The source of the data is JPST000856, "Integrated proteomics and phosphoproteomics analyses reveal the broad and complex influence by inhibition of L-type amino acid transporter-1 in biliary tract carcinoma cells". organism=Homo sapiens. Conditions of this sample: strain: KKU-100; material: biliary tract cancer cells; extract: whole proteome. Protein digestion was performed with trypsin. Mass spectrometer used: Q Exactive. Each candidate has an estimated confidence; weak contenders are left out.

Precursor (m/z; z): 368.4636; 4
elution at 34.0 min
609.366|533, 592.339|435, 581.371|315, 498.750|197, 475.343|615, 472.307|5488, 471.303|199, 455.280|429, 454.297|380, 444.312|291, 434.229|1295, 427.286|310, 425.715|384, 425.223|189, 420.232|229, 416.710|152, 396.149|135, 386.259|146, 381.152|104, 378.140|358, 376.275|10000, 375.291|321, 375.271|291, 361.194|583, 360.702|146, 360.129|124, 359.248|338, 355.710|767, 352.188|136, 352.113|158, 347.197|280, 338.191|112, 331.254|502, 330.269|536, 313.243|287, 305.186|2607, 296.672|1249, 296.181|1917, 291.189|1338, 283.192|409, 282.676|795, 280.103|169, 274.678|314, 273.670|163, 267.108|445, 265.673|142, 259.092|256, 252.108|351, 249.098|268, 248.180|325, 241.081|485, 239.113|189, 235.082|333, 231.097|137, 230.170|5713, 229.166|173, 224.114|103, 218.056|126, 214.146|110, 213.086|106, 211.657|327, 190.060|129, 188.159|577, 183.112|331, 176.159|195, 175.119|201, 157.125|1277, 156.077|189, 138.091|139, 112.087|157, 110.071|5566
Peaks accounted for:
376.275	y1 +K(tmt)
475.343	y2 +V
472.307	b2 +K(tmt)N
609.366	b3 +H
305.186	b3(2+)
434.229	b5(2+) +EE
498.750	b6(2+) +E
359.248	y1-17
454.297	b2-18
455.280	b2-17
592.339	b3-17
296.181	b3-18(2+)
296.672	b3-17(2+)
360.702	b4-18(2+)
361.194	b4-17(2+)
425.223	b5-18(2+)
425.715	b5-17(2+)
330.269	a1
444.312	a2
581.371	a3
224.114	int. NH-28
231.097	int. EE-28
239.113	int. HE-28
241.081	int. EE-18
249.098	int. HE-18
252.108	int. NH
259.092	int. EE
267.108	int. HE
378.140	int. HEE-18
381.152	int. NHE
396.149	int. HEE
110.071	Imm-H
230.170	cleaved tag
Top candidate: K(tmt)NHEEEVK(tmt)
Chance of being right: 55%
Also possible: (tmt)-KNHEEEVK(tmt) 20%
Too few site-determining ions to place the modification firmly.
Precursor neutral mass: 1469.825 Da